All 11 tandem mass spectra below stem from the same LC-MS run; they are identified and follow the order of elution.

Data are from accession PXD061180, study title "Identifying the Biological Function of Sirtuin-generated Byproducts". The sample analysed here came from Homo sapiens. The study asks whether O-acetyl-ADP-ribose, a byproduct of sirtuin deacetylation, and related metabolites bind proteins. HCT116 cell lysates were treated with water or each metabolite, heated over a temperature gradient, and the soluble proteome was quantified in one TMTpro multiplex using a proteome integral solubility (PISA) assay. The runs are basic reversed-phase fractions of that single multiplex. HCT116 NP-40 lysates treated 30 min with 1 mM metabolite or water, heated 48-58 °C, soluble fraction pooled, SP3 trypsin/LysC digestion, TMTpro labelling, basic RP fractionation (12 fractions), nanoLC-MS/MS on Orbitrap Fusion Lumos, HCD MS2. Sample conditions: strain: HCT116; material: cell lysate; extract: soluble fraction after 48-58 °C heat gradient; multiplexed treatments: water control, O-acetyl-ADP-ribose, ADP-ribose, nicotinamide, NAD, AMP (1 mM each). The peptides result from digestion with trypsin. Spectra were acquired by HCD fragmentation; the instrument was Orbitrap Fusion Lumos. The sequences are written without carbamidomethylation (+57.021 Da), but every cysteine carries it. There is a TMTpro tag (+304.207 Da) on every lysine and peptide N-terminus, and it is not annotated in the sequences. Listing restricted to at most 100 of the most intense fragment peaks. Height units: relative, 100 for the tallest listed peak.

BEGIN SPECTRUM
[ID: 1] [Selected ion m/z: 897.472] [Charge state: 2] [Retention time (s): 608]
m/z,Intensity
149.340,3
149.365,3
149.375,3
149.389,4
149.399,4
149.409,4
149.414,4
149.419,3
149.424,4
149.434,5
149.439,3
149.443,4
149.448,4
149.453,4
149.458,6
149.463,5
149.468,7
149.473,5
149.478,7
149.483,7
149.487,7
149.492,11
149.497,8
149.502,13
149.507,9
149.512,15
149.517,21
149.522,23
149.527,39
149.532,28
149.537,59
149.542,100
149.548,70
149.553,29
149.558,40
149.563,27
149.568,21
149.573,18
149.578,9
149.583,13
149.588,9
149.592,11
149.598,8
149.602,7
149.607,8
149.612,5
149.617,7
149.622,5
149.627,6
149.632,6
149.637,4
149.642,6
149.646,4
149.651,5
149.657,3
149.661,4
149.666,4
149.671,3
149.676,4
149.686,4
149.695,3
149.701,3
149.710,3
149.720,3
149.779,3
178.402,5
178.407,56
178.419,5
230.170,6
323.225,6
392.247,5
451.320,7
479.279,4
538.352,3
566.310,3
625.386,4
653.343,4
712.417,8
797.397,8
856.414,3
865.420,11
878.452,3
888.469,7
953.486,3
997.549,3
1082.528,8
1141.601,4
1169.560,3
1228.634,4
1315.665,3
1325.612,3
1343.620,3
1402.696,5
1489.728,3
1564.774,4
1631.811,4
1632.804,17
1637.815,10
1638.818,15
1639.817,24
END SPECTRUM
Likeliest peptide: SSSSGSVGESSSK
Certainty: 90%
Modifications: only the fixed ones
Calculated mass: 1792.9300 Da
Bonds covered: 10 of 12
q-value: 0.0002
Matched peaks:
712.417,y4
797.397,b6
1082.528,b9
888.469,p-H2O++
451.320,y1
1402.696,y12
392.247,b1
1141.601,y9
1228.634,y10
653.343,b4
625.386,y3
479.279,b2
997.549,y7
1315.665,y11
566.310,b3
1343.620,b12
1325.612,b12-H2O
1169.560,b10
953.486,b8
538.352,y2
878.452,b7-H2O

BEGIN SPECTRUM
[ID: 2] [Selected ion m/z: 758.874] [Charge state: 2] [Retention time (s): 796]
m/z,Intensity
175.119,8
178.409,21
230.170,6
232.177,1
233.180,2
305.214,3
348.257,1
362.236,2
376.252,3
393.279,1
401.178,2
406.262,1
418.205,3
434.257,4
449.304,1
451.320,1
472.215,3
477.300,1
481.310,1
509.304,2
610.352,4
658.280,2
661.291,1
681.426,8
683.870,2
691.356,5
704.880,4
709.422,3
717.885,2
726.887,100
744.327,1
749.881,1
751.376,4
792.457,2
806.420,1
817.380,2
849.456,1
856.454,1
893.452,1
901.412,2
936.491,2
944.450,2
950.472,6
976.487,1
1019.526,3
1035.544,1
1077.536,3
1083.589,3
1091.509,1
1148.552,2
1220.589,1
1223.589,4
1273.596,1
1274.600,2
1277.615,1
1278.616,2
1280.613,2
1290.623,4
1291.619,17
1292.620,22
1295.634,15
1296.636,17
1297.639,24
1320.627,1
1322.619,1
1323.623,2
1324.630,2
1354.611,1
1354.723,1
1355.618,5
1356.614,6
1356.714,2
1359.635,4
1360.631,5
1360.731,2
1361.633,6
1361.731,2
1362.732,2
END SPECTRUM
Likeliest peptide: GFTVM[Oxidation]NENER
Certainty: 90%
Modifications: oxidation on M5
Calculated mass: 1515.7312 Da
Bonds covered: 7 of 9
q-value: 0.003
Matched peaks:
681.426,a4
175.119,y1
610.352,b3
709.422,b4
418.205,y3
305.214,cleaved tag
944.450,y8-CH4SO
509.304,b2
362.236,b1
792.457,b5-CH4SO
401.178,y3-NH3
1091.509,y9-CH4SO
481.310,a2
744.327,y6-CH4SO
1035.544,b7-CH4SO
661.291,y5
856.454,b5

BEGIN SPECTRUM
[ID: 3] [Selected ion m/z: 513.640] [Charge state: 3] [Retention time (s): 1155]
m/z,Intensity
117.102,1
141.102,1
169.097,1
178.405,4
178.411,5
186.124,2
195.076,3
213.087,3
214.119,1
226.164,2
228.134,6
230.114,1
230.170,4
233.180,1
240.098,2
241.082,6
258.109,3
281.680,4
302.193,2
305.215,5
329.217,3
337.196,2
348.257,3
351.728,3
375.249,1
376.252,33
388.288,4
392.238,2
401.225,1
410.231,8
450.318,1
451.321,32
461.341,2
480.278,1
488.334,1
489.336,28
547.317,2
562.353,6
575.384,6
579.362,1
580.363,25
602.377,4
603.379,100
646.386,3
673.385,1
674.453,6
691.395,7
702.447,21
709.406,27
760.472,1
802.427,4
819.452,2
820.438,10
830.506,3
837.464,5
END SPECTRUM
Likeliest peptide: AINVQEEK
Certainty: 99%
Modifications: only the fixed ones
Calculated mass: 1537.8961 Da
Bonds covered: 7 of 7
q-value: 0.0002
Matched peaks:
603.379,b3
376.252,b1
451.321,y1
489.336,b2
709.406,y3
580.363,y2
702.447,b4
820.438,y4-NH3
410.231,y4-H2O++
691.395,y3-H2O
674.453,a4
562.353,y2-H2O
575.384,a3
228.134,IN internal
305.215,cleaved tag
837.464,y4
281.680,y2-H2O++
258.109,QE internal
830.506,b5
348.257,a1
461.341,a2
186.124,NV-CO internal
240.098,QE-H2O internal
819.452,y4-H2O
226.164,y1++
230.114,QE-CO internal
214.119,NV internal

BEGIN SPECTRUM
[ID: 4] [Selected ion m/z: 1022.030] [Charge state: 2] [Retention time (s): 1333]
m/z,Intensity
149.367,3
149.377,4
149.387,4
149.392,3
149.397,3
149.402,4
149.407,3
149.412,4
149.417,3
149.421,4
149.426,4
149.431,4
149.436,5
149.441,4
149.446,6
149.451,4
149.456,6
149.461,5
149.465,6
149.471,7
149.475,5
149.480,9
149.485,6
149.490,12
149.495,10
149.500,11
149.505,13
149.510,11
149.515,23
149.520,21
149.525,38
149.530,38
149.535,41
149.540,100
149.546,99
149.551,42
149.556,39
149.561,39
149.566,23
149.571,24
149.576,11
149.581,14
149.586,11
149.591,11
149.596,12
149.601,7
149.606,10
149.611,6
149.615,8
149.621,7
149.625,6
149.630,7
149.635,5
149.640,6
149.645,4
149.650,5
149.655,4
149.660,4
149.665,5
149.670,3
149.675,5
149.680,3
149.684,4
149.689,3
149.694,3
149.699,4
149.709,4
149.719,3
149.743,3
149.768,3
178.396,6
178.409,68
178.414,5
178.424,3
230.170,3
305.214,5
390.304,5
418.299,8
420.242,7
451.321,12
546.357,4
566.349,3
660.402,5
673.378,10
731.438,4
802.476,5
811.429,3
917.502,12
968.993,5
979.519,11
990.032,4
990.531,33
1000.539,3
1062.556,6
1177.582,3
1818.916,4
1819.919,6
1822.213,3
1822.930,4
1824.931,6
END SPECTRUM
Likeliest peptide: LQNAADM[Oxidation]PANMDK
Certainty: 90%
Modifications: oxidation on M7
Calculated mass: 2042.0422 Da
Bonds covered: 10 of 12
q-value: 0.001
Matched peaks:
917.502,b6
451.321,y1
979.519,y6
418.299,b1
1062.556,y7-CH4SO
305.214,cleaved tag
802.476,b5
390.304,a1
660.402,b3
990.032,p-CH4SO++
546.357,b2
731.438,b4
1177.582,y8-CH4SO
1000.539,b7-CH4SO
566.349,y2
811.429,y4

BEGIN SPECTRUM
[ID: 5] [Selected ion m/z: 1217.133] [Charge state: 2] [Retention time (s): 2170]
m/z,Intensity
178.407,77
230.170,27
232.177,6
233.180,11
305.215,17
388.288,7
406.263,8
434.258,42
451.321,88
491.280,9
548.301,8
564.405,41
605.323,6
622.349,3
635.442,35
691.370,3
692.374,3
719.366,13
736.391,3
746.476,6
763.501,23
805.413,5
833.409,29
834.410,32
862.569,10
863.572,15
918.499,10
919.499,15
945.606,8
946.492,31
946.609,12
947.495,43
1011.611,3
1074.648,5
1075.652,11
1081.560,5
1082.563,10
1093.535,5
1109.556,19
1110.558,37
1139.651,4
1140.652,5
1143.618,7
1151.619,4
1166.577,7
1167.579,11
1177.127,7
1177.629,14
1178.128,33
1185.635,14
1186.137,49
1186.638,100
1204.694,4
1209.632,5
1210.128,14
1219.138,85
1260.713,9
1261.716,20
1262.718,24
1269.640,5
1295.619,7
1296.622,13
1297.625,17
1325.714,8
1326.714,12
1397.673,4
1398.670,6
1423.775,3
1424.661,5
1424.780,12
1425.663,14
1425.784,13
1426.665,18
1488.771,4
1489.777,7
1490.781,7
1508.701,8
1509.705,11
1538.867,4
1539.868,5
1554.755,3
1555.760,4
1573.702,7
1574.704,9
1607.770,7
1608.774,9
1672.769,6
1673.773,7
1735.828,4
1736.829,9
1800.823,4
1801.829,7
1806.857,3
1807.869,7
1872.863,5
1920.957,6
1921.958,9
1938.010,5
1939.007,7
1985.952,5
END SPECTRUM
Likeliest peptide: EGGGNNLYGEEM[Oxidation]VQALK
Certainty: 99%
Modifications: oxidation on M12
Calculated mass: 2432.2503 Da
Bonds covered: 16 of 16
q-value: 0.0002
Matched peaks:
451.321,y1
434.258,b1
564.405,y2
635.442,y3
946.492,b7
833.409,b6
763.501,y4
1109.556,b8
305.215,cleaved tag
719.366,b5
918.499,a7
862.569,y5
491.280,b2
1260.713,y9-CH4SO
945.606,y6-CH4SO
548.301,b3
406.263,a1
1166.577,b9
1295.619,b10
746.476,y4-NH3
605.323,b4
1074.648,y7-CH4SO
1081.560,a8
805.413,a6
1424.661,b11
1423.775,y10-CH4SO
691.370,a5

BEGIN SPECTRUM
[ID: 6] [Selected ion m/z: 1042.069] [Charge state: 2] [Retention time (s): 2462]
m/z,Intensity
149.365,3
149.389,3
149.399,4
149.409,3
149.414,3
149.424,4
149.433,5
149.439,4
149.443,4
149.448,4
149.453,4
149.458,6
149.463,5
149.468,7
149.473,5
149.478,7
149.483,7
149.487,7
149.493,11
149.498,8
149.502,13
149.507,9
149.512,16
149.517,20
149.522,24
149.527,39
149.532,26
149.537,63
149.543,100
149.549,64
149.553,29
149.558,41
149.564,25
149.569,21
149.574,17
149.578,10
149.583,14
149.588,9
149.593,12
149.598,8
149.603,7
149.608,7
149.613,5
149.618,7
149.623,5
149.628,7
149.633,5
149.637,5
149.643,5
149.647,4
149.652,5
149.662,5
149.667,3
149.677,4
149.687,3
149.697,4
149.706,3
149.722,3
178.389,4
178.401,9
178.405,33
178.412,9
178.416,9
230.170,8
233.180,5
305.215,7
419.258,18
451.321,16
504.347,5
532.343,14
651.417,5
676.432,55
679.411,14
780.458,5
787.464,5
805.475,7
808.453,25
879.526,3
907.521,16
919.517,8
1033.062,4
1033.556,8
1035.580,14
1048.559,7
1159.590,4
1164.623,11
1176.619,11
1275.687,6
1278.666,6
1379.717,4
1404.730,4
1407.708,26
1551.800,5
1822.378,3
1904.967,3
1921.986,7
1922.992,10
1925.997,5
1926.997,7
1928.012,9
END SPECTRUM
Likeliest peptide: NLFEVQENEPQK
Certainty: 99%
Modifications: only the fixed ones
Calculated mass: 2082.1243 Da
Bonds covered: 10 of 11
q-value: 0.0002
Matched peaks:
676.432,y3
1407.708,b9
808.453,b4
419.258,b1
451.321,y1
907.521,b5
679.411,b3
1035.580,b6
532.343,b2
1164.623,b7
1176.619,y7
1033.556,p-NH3++
919.517,y5
1048.559,y6
305.215,cleaved tag
805.475,y4
1278.666,b8
1275.687,y8
651.417,a3
504.347,a2
787.464,y4-H2O
1551.800,y10
780.458,a4
1159.590,y7-NH3
1033.062,p-H2O++
1404.730,y9
1379.717,a9
879.526,a5

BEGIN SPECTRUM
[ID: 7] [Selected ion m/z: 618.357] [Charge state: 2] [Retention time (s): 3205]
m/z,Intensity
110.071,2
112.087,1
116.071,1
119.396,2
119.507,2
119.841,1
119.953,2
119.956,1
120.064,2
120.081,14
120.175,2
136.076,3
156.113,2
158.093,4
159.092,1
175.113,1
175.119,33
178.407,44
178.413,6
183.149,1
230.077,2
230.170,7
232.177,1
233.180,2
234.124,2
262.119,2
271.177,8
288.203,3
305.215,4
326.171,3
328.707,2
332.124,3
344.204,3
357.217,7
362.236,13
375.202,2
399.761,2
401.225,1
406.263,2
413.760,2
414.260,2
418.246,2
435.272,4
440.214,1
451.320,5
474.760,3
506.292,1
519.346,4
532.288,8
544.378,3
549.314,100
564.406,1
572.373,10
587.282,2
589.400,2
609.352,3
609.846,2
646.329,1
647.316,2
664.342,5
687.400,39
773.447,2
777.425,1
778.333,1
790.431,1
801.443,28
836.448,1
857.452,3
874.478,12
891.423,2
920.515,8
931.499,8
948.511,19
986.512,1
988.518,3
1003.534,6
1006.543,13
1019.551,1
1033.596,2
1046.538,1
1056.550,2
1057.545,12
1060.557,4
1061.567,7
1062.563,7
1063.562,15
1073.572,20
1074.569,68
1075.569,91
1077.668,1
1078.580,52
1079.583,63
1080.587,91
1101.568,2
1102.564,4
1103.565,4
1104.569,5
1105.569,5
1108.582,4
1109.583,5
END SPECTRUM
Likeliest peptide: GPLDNFLR
Certainty: 99%
Modifications: only the fixed ones
Calculated mass: 1234.6995 Da
Bonds covered: 7 of 7
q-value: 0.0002
Matched peaks:
549.314,y4
687.400,b4
175.119,y1
801.443,b5
948.511,b6
120.081,immonium F
362.236,b1
874.478,y7
572.373,b3
271.177,y2-NH3
532.288,y4-NH3
920.515,a6
664.342,y5
305.215,cleaved tag
435.272,y3
158.093,y1-NH3
288.203,y2
326.171,PLD internal
857.452,y7-NH3
544.378,a3
609.352,p-H2O++
418.246,y3-NH3
647.316,y5-NH3
375.202,NFL internal
609.846,p-NH3++
773.447,a5
587.282,PLDNF internal
440.214,PLDN internal
112.087,immonium R-NH3
646.329,y5-H2O
777.425,y6

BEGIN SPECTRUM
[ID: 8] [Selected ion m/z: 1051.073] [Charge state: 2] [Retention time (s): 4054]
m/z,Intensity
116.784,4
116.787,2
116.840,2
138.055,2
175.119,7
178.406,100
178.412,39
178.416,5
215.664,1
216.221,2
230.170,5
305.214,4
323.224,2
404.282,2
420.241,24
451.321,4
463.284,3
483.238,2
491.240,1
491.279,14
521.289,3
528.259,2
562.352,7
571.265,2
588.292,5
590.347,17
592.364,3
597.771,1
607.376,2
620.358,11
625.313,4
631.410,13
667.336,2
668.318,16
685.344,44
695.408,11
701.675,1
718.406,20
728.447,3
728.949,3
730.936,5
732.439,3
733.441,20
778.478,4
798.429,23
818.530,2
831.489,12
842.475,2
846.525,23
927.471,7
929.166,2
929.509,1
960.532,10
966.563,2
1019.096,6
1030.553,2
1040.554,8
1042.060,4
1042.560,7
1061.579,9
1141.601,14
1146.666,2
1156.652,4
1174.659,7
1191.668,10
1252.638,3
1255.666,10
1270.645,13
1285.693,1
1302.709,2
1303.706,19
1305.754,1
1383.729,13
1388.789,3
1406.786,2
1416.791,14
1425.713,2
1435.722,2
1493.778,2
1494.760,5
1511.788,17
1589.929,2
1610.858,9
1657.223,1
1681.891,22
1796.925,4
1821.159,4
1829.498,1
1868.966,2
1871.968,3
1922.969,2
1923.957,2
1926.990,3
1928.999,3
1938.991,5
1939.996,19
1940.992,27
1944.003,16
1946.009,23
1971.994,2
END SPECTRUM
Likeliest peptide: DAVQLETLELPPGCVR
Certainty: 99%
Modifications: only the fixed ones
Calculated mass: 2100.1210 Da
Bonds covered: 13 of 15
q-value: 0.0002
Matched peaks:
685.344,y6
420.241,b1
798.429,y7
1681.891,y15
718.406,b4
1303.706,b9
1511.788,y13
590.347,b3
668.318,y6-NH3
491.279,b2
1416.791,b10
1141.601,y10
1270.645,y11
1383.729,y12
831.489,b5
960.532,b6
1610.858,y14
1061.579,b7
1040.554,y9
1042.560,p-NH3++
175.119,y1
562.352,a3
927.471,y8
1174.659,b8
588.292,y5
1494.760,y13-NH3
1042.060,p-H2O++
1156.652,b8-H2O
305.214,cleaved tag
1388.789,a10
1252.638,y11-H2O
463.284,a2
1146.666,a8
1493.778,y13-H2O
571.265,y5-NH3
491.240,y4
1285.693,b9-H2O

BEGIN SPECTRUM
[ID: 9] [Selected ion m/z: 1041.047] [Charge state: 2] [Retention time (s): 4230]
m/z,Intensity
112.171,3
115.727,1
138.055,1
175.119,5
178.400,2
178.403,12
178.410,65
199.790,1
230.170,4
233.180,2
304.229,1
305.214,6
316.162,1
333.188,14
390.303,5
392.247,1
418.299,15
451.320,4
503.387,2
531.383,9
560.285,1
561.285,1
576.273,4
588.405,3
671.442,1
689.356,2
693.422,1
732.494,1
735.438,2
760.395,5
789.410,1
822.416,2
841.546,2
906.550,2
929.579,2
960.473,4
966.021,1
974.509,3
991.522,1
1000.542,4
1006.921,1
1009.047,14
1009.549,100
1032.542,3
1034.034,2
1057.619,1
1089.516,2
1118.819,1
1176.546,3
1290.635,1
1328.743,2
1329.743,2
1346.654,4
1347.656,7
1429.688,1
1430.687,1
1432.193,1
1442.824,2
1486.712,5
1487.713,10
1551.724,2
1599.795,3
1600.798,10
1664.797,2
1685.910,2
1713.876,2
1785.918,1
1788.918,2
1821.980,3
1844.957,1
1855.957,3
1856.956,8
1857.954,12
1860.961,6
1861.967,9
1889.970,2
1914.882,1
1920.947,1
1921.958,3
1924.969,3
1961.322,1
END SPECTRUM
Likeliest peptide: LLGM[Oxidation]GLSEAEAIGADSAR
Certainty: 99%
Modifications: oxidation on M4
Calculated mass: 2080.0795 Da
Bonds covered: 12 of 17
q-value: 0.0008
Matched peaks:
418.299,b1
333.188,y3
1009.047,p-CH4SO++
531.383,b2
305.214,cleaved tag
1486.712,y16-CH4SO
390.303,a1
760.395,y8
175.119,y1
960.473,y10
576.273,y6
1346.654,y14
1599.795,y17-CH4SO
588.405,b3
1032.542,p-NH3++
1176.546,y12
1329.743,b11-CH4SO M+1
689.356,y7
735.438,b4
841.546,b6-CH4SO
1328.743,b11-CH4SO
503.387,a2
1089.516,y11
1430.687,y15-CH4SO M+1
1429.688,y15-CH4SO
671.442,b4-CH4SO
1057.619,b8-CH4SO
316.162,y3-NH3

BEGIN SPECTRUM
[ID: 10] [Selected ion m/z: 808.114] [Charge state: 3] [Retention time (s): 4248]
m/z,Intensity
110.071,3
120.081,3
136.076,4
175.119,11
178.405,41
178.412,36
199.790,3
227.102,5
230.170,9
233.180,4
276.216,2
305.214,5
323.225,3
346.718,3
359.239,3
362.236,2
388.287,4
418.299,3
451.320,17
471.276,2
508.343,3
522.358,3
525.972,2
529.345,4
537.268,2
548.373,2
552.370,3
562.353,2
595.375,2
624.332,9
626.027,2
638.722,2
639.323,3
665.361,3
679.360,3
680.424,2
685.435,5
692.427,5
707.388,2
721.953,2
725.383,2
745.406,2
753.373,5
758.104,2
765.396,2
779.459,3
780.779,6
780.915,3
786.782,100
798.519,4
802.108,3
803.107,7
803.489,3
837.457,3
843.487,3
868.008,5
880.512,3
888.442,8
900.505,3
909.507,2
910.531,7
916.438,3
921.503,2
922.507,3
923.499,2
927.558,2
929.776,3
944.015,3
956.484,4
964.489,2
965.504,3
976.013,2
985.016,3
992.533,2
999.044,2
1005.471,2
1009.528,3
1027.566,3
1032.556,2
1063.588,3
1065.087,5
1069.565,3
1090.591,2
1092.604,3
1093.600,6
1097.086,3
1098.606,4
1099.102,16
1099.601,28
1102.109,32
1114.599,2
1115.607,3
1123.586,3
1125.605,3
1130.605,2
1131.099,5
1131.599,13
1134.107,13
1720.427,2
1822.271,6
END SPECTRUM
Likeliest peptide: GFDEYM[Oxidation]KELGVGIALR
Certainty: 90%
Modifications: oxidation on M6
Calculated mass: 2421.3223 Da
Bonds covered: 11 of 15
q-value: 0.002
Matched peaks:
786.782,p-CH4SO+++
175.119,y1
624.332,b3
888.442,a5
910.531,y9-NH3
685.435,y7
753.373,b4
305.214,cleaved tag
798.519,y8
529.345,y5
136.076,immonium Y
916.438,b5
1115.607,b15-H2O++
120.081,immonium F
359.239,y3
802.108,p-H2O+++
362.236,b1
725.383,a4
927.558,y9
976.013,b12++
1032.556,b13++

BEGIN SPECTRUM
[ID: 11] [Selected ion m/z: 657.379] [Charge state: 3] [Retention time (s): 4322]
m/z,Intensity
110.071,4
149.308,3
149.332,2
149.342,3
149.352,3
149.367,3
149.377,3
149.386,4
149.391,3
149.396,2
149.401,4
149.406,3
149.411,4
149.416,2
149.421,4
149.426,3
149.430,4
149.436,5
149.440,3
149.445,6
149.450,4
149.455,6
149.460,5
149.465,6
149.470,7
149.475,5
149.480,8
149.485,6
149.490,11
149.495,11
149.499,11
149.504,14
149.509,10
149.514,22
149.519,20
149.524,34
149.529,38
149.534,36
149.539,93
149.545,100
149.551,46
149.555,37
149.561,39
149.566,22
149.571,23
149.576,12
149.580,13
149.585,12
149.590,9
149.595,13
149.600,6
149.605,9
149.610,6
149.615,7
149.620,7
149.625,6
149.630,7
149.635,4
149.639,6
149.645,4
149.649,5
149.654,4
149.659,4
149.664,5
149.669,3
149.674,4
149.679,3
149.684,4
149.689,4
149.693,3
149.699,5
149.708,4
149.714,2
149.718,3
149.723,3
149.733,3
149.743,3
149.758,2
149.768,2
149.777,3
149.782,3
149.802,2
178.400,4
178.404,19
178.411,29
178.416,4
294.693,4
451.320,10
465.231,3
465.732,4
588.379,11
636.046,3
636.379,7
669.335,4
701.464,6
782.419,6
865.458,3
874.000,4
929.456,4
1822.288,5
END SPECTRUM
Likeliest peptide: FCGLM[Oxidation]VQLLHK
Certainty: 90%
Modifications: oxidation on M5
Calculated mass: 1969.1138 Da
Bonds covered: 6 of 10
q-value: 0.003
Matched peaks:
588.379,y2
451.320,y1
636.379,p-CH4SO+++ M+1
782.419,b4
701.464,y3
669.335,b3
294.693,y2++
110.071,immonium H
929.456,b5
636.046,p-CH4SO+++
865.458,b5-CH4SO